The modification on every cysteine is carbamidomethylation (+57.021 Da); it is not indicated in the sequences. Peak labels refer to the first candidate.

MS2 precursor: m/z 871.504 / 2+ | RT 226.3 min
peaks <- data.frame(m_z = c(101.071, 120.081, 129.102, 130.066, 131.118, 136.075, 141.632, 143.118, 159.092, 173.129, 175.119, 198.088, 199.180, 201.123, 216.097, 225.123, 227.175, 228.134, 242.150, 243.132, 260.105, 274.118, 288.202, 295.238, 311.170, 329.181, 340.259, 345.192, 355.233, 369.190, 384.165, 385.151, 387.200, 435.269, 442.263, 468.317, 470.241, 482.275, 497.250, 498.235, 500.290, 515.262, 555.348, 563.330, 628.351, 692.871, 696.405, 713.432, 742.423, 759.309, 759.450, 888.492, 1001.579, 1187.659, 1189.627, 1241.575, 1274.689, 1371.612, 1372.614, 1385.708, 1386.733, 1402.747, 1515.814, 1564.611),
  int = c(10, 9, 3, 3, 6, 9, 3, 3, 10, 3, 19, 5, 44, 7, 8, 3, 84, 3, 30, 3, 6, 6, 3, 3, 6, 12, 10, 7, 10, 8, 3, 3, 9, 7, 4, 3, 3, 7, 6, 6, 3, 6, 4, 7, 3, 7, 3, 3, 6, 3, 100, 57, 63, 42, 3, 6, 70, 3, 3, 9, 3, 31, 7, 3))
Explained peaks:
m/z 175.119: y1 +R
m/z 288.202: y2 +L
m/z 435.269: y3 +F
m/z 563.330: y4 +Q
m/z 759.450: y6 +PV
m/z 888.492: y7 +E
m/z 1001.579: y8 +L
m/z 1187.659: y9 +W
m/z 1274.689: y10 +S
m/z 1402.747: y11 +Q
m/z 227.175: b2 +LL
m/z 340.259: b3 +I
m/z 468.317: b4 +Q
m/z 555.348: b5 +S
m/z 742.423: y6-NH3
m/z 1385.708: y11-NH3
m/z 692.871: y11-H2O(2+)
m/z 199.180: a2
m/z 198.088: int(QS-H2O)
m/z 216.097: int(QS)
m/z 225.123: int(LE-H2O)
m/z 228.134: int(VQ)
m/z 242.150: int(IQ)
m/z 243.132: int(LE)
m/z 274.118: int(SW)
m/z 311.170: int(IQS-H2O)
m/z 329.181: int(IQS)
m/z 355.233: int(LIQ)
m/z 369.190: int(SWL-H2O)
m/z 387.200: int(SWL)
m/z 442.263: int(LIQS)
m/z 515.262: int(IQSW)
m/z 101.071: imm Q
m/z 120.081: imm F
m/z 159.092: imm W
Proposed peptide: LLIQSWLEPVQFLR (confidence 99%)
Modifications: none
Elemental formula: C84H132N20O20
Calculated monoisotopic mass: 1740.9927 Da
Intensity explained: 85%
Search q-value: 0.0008
Source protein: Somatotropin (GH1, P01241)
Residues the ladder does not order: P9-V10

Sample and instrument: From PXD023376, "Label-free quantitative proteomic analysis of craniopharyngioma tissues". The biological material was derived from Homo sapiens. Sample details: material: tumor tissue; clinical group: adamantinomatous craniopharyngioma. The proteins were cleaved with trypsin. The spectra come from Q Exactive Plus, and fragmentation was by HCD.